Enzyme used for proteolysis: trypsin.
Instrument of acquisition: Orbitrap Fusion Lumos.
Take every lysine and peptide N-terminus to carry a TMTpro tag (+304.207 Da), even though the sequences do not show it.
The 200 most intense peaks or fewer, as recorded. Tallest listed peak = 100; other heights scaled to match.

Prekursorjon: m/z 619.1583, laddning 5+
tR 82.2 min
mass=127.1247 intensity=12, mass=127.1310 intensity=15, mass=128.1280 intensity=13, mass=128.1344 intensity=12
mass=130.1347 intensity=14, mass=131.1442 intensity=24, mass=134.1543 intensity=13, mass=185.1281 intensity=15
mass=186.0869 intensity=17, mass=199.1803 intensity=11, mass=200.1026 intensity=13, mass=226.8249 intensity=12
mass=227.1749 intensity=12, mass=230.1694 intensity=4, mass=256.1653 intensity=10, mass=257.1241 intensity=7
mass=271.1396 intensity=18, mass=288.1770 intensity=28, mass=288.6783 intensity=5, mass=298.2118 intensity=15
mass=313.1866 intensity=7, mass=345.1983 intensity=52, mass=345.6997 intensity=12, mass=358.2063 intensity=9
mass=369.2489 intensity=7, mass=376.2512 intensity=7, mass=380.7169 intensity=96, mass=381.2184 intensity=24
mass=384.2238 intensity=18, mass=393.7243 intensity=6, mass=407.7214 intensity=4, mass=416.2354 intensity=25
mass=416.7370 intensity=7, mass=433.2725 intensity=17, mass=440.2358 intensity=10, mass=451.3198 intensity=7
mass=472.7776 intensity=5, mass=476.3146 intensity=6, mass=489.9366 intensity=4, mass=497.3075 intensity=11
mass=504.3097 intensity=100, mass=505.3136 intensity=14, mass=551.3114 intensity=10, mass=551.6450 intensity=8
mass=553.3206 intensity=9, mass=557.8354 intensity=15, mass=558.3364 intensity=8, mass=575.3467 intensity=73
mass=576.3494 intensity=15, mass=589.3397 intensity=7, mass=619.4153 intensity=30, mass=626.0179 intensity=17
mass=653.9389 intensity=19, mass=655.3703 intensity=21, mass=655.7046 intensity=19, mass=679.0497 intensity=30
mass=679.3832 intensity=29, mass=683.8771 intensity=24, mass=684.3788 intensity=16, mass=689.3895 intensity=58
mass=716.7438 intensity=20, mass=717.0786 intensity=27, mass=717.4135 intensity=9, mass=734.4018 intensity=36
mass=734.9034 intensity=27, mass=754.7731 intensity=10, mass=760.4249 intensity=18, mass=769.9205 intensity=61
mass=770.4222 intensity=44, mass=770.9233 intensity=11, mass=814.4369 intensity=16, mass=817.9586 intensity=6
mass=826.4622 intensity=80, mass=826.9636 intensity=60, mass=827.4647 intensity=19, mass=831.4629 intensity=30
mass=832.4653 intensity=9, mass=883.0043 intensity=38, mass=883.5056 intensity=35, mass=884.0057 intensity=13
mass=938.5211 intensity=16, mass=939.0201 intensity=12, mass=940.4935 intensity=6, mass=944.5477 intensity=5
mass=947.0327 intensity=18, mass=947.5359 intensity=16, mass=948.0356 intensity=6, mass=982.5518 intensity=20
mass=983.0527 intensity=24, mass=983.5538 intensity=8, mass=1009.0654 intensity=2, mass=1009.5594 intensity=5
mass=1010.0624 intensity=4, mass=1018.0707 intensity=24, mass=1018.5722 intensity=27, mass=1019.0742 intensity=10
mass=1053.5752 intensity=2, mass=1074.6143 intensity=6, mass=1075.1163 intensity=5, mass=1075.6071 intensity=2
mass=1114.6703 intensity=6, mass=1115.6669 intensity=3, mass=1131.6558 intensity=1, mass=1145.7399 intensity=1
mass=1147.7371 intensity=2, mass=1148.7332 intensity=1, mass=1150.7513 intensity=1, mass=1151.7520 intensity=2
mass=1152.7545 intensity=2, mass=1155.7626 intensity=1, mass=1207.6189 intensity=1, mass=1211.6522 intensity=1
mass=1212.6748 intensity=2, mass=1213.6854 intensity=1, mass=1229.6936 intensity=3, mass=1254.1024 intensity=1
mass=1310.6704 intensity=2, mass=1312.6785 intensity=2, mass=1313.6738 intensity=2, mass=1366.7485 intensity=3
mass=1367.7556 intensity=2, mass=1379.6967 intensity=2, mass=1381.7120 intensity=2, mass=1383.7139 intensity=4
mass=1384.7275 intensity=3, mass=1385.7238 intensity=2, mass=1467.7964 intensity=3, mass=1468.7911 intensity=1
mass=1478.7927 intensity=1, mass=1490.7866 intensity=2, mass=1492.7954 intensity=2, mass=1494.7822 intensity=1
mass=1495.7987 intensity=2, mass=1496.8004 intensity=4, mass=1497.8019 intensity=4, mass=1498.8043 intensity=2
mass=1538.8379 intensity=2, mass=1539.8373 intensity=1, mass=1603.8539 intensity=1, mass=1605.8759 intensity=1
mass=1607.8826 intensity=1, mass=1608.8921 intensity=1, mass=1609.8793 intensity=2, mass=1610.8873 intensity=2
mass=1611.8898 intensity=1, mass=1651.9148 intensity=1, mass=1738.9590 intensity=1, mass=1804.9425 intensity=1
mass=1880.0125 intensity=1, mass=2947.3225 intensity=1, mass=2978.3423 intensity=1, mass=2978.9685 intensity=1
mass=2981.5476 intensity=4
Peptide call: AGAANAALLAAQILATHDKELHQR (very high, 99%)
PTMs: only the fixed ones
Molecular formula: C123[13C]14H229N37[15N]4O39
Precursor error: +0.1 ppm
Share of listed intensity explained: 76%
Backbone bonds with an ion: 20 of 23
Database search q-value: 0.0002
Neutral mass: 3090.755 Da
Stretches of unproven order: K19-E20, H22-R24
Peak annotations:
mz,ion
440.24,y(3) +HQR
553.32,y(4) +L
1114.67,y(6) +KE
557.84,y(6)++
1229.69,y(7) +D
1366.75,y(8) +H
683.88,y(8)++
1467.80,y(9) +T
734.40,y(9)++
489.94,y(9)+++
1538.84,y(10) +A
769.92,y(10)++
1651.91,y(11) +L
826.46,y(11)++
551.31,y(11)+++
883.00,y(12)++ +I
947.03,y(13)++ +Q
982.55,y(14)++ +A
655.37,y(14)+++
1018.07,y(15)++ +A
679.05,y(15)+++
1074.61,y(16)++ +L
716.74,y(16)+++
376.25,b(1) +A
433.27,b(2) +G
504.31,b(3) +A
575.35,b(4) +A
689.39,b(5) +N
760.42,b(6) +A
831.46,b(7) +A
944.55,b(8) +L
1212.67,y(7)-NH3
938.52,y(13)-NH3++
1009.07,y(15)-H2O++
1009.56,y(15)-NH3++
814.44,b(7)-NH3
476.31,a(3)
185.13,AL internal
186.09,AN internal
199.18,LL-CO internal
200.10,AQ internal
227.17,LL internal
256.17,AAL internal
257.12,AAN internal
271.14,AAQ internal
298.21,ALL internal
313.19,AQI internal
369.25,AALL internal
384.22,LAAQ internal
127.12,tag reporter
127.13,tag reporter
128.13,tag reporter
128.13,tag reporter
130.13,tag reporter
131.14,tag reporter
134.15,tag reporter
505.31,b(3) isotope
551.65,y(11)+++ isotope
558.34,y(6)++ isotope
576.35,b(4) isotope
655.70,y(14)+++ isotope
679.38,y(15)+++ isotope
684.38,y(8)++ isotope
717.08,y(16)+++ isotope
717.41,y(16)+++ 2nd isotope
734.90,y(9)++ isotope
770.42,y(10)++ isotope
770.92,y(10)++ 2nd isotope
826.96,y(11)++ isotope
827.46,y(11)++ 2nd isotope
832.47,b(7) isotope
883.51,y(12)++ isotope
884.01,y(12)++ 2nd isotope
939.02,y(13)-NH3++ isotope
947.54,y(13)++ isotope
948.04,y(13)++ 2nd isotope
983.05,y(14)++ isotope
983.55,y(14)++ 2nd isotope
1010.06,y(15)-NH3++ isotope
1018.57,y(15)++ isotope
1019.07,y(15)++ 2nd isotope
1075.12,y(16)++ isotope
1115.67,y(6) isotope
1213.69,y(7)-NH3 isotope
1367.76,y(8) isotope
1468.79,y(9) isotope
1539.84,y(10) isotope